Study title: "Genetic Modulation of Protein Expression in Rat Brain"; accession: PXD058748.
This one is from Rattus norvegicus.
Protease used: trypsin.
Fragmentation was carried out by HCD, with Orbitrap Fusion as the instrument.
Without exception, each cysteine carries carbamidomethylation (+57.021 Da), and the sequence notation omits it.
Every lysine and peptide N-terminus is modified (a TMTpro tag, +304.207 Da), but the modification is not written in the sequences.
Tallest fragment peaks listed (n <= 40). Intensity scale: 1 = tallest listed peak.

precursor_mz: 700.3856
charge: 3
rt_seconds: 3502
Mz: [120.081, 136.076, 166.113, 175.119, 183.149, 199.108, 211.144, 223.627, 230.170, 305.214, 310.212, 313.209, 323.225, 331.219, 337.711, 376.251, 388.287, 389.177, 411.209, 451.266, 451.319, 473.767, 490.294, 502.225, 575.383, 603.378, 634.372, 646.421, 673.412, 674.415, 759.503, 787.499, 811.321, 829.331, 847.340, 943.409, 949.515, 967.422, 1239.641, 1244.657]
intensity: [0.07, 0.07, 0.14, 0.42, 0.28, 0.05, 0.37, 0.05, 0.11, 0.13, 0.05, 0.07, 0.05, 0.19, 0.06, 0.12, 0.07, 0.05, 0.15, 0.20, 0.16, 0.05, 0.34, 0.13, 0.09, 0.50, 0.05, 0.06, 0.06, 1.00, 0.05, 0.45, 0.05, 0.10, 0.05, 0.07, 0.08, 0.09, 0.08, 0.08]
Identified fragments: 674.415 -> b4 | 603.378 -> b3 | 787.499 -> b5 | 175.119 -> y1 | 211.144 -> int IP | 490.294 -> b2 | 183.149 -> int IP-28 | 331.219 -> y2 | 166.113 -> y2(2+) | 502.225 -> y8(2+) | 305.214 -> intact tag | 376.251 -> b1 | 575.383 -> a3 | 313.209 -> y2-18 | 646.421 -> a4 | 759.503 -> a5 | 389.177 -> y6(2+) | 223.627 -> y3(2+) | 310.212 -> int PLV
Match: ANLAIPLVPESEDDRR
Certainty: confident
Could also be: none
Mods: only the fixed ones; Elemental formula: C84[13C]7H152N24[15N]2O30; Calculated mass: 2098.1343 Da; Mass error: +0.3 ppm; Explained intensity: 72%; Bonds covered: 10 of 15; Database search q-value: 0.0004; Protein's organism: Rattus norvegicus; Neutral mass: 2098.135 Da; Residues whose order the peaks leave open: P6-V8, P9-E10, S11-D13